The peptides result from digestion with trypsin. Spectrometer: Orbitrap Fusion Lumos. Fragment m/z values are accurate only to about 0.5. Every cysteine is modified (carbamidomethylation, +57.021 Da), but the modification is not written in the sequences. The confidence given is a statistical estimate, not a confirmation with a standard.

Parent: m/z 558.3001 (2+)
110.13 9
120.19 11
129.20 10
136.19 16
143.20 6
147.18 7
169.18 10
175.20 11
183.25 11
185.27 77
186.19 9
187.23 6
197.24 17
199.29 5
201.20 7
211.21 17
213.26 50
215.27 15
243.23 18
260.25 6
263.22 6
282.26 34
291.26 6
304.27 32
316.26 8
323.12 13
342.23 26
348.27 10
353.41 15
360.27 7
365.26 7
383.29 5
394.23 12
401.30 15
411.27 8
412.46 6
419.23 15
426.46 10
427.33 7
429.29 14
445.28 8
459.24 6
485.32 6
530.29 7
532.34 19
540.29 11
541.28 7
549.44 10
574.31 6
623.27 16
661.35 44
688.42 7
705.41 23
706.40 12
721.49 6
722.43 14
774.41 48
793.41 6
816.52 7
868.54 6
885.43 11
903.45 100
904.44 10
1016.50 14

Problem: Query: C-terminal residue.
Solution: Arginine, symbol R.

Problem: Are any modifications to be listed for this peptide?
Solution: No, none to report.

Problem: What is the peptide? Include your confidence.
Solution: VLEIEIDER - 0.99

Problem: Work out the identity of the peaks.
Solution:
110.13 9 n/a
120.19 11 n/a
129.20 10 n/a
136.19 16 n/a
143.20 6 n/a
147.18 7 n/a
169.18 10 n/a
175.20 11 y1
183.25 11 n/a
185.27 77 a2
186.19 9 n/a
187.23 6 n/a
197.24 17 n/a
199.29 5 n/a
201.20 7 n/a
211.21 17 n/a
213.26 50 b2
215.27 15 n/a
243.23 18 n/a
260.25 6 n/a
263.22 6 n/a
282.26 34 n/a
291.26 6 n/a
304.27 32 y2
316.26 8 n/a
323.12 13 n/a
342.23 26 b3
348.27 10 n/a
353.41 15 n/a
360.27 7 n/a
365.26 7 n/a
383.29 5 n/a
394.23 12 n/a
401.30 15 y3-H2O
411.27 8 n/a
412.46 6 n/a
419.23 15 y3
426.46 10 n/a
427.33 7 n/a
429.29 14 n/a
445.28 8 n/a
459.24 6 n/a
485.32 6 n/a
530.29 7 n/a
532.34 19 y4
540.29 11 n/a
541.28 7 n/a
549.44 10 parent-H2O++
574.31 6 n/a
623.27 16 n/a
661.35 44 y5
688.42 7 n/a
705.41 23 n/a
706.40 12 n/a
721.49 6 n/a
722.43 14 n/a
774.41 48 y6
793.41 6 n/a
816.52 7 n/a
868.54 6 n/a
885.43 11 y7-H2O
903.45 100 y7
904.44 10 y7 13C
1016.50 14 y8

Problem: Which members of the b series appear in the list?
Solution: b2 and b3.